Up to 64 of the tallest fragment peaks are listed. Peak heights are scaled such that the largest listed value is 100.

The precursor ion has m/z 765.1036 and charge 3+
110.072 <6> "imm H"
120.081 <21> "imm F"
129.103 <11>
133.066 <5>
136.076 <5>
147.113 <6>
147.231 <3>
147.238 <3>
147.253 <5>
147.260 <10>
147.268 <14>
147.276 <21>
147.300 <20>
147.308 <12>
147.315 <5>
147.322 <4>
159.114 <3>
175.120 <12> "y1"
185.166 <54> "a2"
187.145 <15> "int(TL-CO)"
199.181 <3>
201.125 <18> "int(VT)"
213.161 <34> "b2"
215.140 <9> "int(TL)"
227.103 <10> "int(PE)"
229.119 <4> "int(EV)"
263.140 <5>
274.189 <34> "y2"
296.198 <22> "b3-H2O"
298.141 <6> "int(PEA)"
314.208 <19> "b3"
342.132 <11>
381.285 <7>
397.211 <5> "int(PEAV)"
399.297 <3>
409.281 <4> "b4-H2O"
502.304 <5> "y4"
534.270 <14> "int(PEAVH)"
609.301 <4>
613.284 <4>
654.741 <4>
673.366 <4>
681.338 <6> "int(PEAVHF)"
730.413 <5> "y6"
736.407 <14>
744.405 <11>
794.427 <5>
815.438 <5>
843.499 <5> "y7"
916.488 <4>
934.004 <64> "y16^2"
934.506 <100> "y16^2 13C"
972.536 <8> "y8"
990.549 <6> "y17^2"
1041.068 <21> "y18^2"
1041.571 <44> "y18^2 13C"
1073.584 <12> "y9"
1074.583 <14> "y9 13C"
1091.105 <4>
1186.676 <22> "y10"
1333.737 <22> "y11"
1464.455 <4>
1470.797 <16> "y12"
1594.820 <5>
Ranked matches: {"LVTLPEAVHFLTEIEVLDVR": "near certain"}
PTMs: none
Chemical formula: C106H173N25O31
Monoisotopic mass: 2292.2729 Da
Intensity explained: 74%
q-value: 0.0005
Species: Sus scrofa
Observed mass: 2292.289 Da

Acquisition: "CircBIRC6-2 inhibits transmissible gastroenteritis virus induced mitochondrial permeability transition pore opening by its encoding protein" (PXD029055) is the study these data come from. Derived from Sus scrofa domesticus. IPEC-J2 cells transfected with Flag-BIRC6-236aa for 48 h, then infected with TGEV at 1 MOI for 12 h. Lysates immunoprecipitated with anti-Flag or IgG on protein A/G agarose, run on SDS-PAGE, trypsin digested, nanoLC-MS/MS on Orbitrap (DDA). Experimental condition: strain: IPEC-J2; material: cells; genotype: overexpression of Flag-BIRC6-236aa; treatment: TGEV infection; dose: 1 MOI; time: 12 h after infection; extract: anti-Flag immunoprecipitate. Peptides were produced with trypsin as the protease. The fragmentation method was HCD, and the measurements were made on Orbitrap Fusion Lumos.